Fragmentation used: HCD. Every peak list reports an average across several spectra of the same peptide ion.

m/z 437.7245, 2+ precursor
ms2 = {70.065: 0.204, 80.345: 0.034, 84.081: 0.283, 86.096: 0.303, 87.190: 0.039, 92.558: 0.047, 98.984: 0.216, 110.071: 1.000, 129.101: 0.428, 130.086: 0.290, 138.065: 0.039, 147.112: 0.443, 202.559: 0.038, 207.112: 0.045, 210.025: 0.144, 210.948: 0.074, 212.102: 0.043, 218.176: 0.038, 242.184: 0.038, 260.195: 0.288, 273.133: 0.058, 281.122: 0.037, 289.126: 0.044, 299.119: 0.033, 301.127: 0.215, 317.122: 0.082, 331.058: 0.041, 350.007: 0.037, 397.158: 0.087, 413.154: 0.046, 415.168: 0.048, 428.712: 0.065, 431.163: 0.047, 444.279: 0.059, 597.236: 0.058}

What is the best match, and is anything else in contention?
H(+15.99)YNPSLK 90%; or HYNP(+15.99)SLK 5%

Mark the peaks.
ion	m/z
immonium P	70.065
immonium K-NH3	84.081
immonium L/I	86.096
immonium H	110.071
y_1-H2O	129.101
y_1-NH3	130.086
y_1	147.112
int NP	212.102
y_2-H2O	242.184
y_2	260.195
a_2	289.126
b_2	317.122
b_3-H2O	413.154
parent-H2O++	428.712
b_3	431.163
y_4	444.279
b_5-H2O	597.236

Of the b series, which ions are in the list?
b2 and b3.

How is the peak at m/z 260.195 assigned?
Ion y_2 is the peak at m/z 260.195: the last 2 residues (LK), charge 1+.